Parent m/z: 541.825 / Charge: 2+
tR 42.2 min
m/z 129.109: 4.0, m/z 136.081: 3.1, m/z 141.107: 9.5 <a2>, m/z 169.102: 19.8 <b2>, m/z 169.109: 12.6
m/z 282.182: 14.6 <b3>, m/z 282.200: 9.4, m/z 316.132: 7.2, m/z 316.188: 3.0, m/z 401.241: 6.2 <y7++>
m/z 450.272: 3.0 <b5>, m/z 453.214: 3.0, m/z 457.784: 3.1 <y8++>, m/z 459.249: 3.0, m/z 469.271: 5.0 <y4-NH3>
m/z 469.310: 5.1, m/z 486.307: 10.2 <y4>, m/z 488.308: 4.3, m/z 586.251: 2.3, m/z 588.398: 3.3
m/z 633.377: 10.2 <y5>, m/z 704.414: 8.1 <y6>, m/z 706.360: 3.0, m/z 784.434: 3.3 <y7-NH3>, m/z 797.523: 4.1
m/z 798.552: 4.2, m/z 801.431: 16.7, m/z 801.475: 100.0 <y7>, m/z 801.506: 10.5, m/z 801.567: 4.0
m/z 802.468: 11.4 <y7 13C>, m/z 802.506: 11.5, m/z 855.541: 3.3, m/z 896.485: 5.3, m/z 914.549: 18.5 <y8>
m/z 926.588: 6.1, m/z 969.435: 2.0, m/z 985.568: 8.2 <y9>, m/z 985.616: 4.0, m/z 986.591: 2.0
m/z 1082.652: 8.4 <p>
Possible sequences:
1) PALPAFPLTR [very strong, 99%]
Modifications: none; Chemical formula: C52H83N13O12; Matched intensity: 64%; Backbone bonds with an ion: 6 of 9; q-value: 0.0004; Source protein: PPIase cyclophilin-type domain-containing protein (Zm00014a_011249, A0AAQ5KSL7); Order taken from the database: P7-R10

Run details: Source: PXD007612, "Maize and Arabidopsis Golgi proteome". Organisms in this study: Arabidopsis thaliana and Zea mays. The study compares the proteomes of ER and Golgi membranes isolated by flotation centrifugation from etiolated maize coleoptiles and young Arabidopsis leaves, focusing on cell wall synthesis enzymes. Maize Golgi membranes were further separated by free-flow electrophoresis into fractions to examine how the proteins are distributed across them. The digest was prepared with trypsin. Measured on TripleTOF 5600.